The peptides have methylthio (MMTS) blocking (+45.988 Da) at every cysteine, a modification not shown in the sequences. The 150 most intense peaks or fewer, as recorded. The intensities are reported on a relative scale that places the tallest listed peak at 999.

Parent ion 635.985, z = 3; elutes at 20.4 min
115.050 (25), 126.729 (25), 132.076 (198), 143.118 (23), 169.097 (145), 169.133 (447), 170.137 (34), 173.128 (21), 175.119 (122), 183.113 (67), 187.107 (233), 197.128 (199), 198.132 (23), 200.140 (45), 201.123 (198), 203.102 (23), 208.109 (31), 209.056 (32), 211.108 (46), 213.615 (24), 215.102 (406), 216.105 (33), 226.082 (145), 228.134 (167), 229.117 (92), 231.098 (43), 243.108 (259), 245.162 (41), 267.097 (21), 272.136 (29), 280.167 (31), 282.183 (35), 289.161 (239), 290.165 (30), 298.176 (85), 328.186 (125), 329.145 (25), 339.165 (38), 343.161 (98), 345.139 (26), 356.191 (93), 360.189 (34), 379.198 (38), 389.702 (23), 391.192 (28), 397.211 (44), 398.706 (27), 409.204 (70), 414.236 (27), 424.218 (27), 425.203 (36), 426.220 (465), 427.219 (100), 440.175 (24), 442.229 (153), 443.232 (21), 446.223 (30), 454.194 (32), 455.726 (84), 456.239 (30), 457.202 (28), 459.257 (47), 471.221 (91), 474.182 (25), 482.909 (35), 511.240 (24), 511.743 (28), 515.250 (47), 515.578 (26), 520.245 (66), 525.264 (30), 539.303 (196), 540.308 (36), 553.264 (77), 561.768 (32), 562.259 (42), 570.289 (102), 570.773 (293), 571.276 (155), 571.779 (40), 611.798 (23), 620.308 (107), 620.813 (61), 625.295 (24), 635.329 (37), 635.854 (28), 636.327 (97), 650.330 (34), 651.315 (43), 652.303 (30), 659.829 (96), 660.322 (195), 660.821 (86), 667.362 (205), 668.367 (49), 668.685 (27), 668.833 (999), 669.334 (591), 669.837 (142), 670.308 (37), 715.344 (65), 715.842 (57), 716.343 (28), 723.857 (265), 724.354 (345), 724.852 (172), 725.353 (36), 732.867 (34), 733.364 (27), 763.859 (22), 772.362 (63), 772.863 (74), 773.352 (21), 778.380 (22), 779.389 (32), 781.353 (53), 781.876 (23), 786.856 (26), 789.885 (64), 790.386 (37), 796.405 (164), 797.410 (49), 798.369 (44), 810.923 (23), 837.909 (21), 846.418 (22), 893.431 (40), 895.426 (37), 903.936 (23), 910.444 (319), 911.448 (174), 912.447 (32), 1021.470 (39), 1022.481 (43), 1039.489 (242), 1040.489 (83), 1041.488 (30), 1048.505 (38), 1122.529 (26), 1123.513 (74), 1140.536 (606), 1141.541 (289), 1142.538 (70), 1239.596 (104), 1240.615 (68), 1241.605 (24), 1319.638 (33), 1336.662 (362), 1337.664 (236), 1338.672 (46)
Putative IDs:
1. VDLNQPVTENEQIHNR (very high)
Chemical formula: C79H128N26O29
Calculated mass: 1904.9341 Da
Intensity explained: 83%
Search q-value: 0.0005
Residues the ladder does not order: none
What each peak is: 175.119 -> y1 +R, 289.161 -> y2 +N, 426.220 -> y3 +H, 213.615 -> y3++, 539.303 -> y4 +I, 667.362 -> y5 +Q, 796.405 -> y6 +E, 398.706 -> y6++, 910.444 -> y7 +N, 455.726 -> y7++, 1039.489 -> y8 +E, 520.245 -> y8++, 1140.536 -> y9 +T, 570.773 -> y9++, 620.308 -> y10++ +V, 1336.662 -> y11 +P, 668.833 -> y11++, 732.867 -> y12++ +Q, 789.885 -> y13++ +N, 846.418 -> y14++ +L, 903.936 -> y15++ +D, 215.102 -> b2 +VD, 328.186 -> b3 +L, 442.229 -> b4 +N, 570.289 -> b5 +Q, 272.136 -> y2-NH3, 650.330 -> y5-NH3, 389.702 -> y6-H2O++, 1021.470 -> y8-H2O, 511.240 -> y8-H2O++, 1122.529 -> y9-H2O, 1123.513 -> y9-NH3, 561.768 -> y9-H2O++, 562.259 -> y9-NH3++, 611.798 -> y10-NH3++, 1319.638 -> y11-NH3, 659.829 -> y11-H2O++, 660.322 -> y11-NH3++, 723.857 -> y12-H2O++, 724.354 -> y12-NH3++, 837.909 -> y14-NH3++, 895.426 -> y15-NH3++, 424.218 -> b4-H2O, 425.203 -> b4-NH3, 553.264 -> b5-NH3, 187.107 -> a2, 414.236 -> a4, 169.133 -> int. PV-CO, 173.128 -> int. VT-CO, 183.113 -> int. VT-H2O, 197.128 -> int. PV, 200.140 -> int. LN-CO, 201.123 -> int. VT, 203.102 -> int. TE-CO, 228.134 -> int. LN, 229.117 -> int. DL, 231.098 -> int. TE, 243.108 -> int. NQ, 280.167 -> int. PVT-H2O, 298.176 -> int. PVT, 343.161 -> int. DLN, 345.139 -> int. TEN, 356.191 -> int. LNQ, 427.219 -> int. PVTE, 471.221 -> int. DLNQ, 474.182 -> int. TENE, 670.308 -> int. PVTENE, 170.137 -> int. PV-CO M+1, 198.132 -> int. PV M+1, 216.105 -> b2 M+1, 290.165 -> y2 M+1, 443.232 -> b4 M+1, 511.743 -> y8-H2O++ M+1, 540.308 -> y4 M+1, 571.276 -> y9++ M+1, 571.779 -> y9++ M+2, 620.813 -> y10++ M+1, 660.821 -> y11-NH3++ M+1, 668.367 -> y5 M+1, 669.334 -> y11++ M+1, 669.837 -> y11++ M+2, 724.852 -> y12-NH3++ M+1, 725.353 -> y12-NH3++ M+2, 733.364 -> y12++ M+1, 790.386 -> y13++ M+1, 797.410 -> y6 M+1, 911.448 -> y7 M+1, 912.447 -> y7 M+2, 1022.481 -> y8-H2O M+1, 1040.489 -> y8 M+1, 1041.488 -> y8 M+2, 1141.541 -> y9 M+1, 1142.538 -> y9 M+2, 1337.664 -> y11 M+1, 1338.672 -> y11 M+2

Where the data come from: Proteolytic enzyme: trypsin. Instrument: Orbitrap Exploris 480; fragmentation: HCD.